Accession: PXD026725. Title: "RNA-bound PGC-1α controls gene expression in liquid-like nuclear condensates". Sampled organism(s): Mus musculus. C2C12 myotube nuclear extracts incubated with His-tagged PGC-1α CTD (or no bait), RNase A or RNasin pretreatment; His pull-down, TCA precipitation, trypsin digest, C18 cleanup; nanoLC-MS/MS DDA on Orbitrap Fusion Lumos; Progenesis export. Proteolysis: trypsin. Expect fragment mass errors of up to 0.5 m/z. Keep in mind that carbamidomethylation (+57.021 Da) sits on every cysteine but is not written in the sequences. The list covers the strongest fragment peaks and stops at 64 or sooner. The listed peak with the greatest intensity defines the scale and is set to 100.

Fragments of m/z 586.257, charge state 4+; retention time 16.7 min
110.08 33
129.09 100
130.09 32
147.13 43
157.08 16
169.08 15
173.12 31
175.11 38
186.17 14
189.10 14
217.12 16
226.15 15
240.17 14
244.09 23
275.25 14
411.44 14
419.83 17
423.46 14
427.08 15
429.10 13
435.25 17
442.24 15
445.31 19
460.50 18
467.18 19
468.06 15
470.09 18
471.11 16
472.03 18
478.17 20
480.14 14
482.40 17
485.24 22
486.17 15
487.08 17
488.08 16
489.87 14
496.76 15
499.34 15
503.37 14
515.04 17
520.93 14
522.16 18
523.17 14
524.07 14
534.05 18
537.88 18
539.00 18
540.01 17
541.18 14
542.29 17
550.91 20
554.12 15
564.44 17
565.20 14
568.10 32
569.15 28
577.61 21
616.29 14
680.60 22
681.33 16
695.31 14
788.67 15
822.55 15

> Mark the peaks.
y1 +K: 147.13
y2 +K: 275.25
y4 +PM: 503.37
y11++: 680.60
y13++ +SE: 788.67
b2 +SS: 175.11
b5 +SSE: 478.17
y1-H2O: 129.09
b2-H2O: 157.08
b3-H2O: 244.09

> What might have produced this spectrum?
SSSSEDSSSEEEEGQRQPMKK
Confidence in the match: very high

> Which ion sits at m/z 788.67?
The ion observed at m/z 788.67 is y13++. It represents the last 13 residues (SEEEEGQRQPMKK), charge 2+.

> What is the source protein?
Nucleolar and coiled-body phosphoprotein 1 (Nolc1, E9Q5C9), residues 273 to 293.

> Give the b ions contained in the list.
b2 and b5.